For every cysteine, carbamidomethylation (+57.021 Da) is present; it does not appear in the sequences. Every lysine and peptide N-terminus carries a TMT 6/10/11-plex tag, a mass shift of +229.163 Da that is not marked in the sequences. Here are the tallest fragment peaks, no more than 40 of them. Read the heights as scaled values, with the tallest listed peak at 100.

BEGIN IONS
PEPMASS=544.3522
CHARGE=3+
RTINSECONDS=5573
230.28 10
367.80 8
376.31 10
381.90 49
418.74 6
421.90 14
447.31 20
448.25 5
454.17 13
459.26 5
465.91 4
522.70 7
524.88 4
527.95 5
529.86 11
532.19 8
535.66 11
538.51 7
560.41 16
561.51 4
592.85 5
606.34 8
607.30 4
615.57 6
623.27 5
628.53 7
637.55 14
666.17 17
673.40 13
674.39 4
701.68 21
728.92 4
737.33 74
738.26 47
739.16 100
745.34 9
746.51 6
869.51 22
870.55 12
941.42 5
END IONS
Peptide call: ATGFRPVLLAK
Estimated confidence: firm, 99%
PTMs: only the fixed ones | Elemental formula: C71[13C]8H133N17[15N]2O17 | Theoretical neutral mass: 1630.0336 Da | Mass error: +0.7 ppm | Share of listed intensity explained: 35% | Protein: DNA ligase (PAPYR_9787, A0ABQ8U7K5) | Order not shown by the fragments: P6-V7
Ions assigned: 381.90: b5++ | 869.51: y6 | 447.31: y2 | 666.17: y10++ | 560.41: y3 | 673.40: y4 | 870.55: y6 13C | 230.28: b3++ | 376.31: y1 | 606.34: b4 | 628.53: b10++ | 615.57: y9++ | 448.25: y2 13C | 592.85: b9++ | 459.26: b3 | 561.51: y3 13C | 674.39: y4 13C

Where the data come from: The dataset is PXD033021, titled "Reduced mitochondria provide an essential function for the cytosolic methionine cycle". Sampled organism(s): Paratrimastix pyriformis. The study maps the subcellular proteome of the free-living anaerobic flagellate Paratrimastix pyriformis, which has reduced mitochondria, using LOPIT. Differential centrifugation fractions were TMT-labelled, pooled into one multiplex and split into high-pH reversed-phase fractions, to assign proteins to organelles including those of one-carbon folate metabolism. Experimental condition: material: cells; tmt channels: differential centrifugation subcellular fractions (LOPIT). Enzyme: trypsin. Spectra from Orbitrap Fusion, fragmentation method CID. Expect fragment mass errors of up to 0.5 m/z.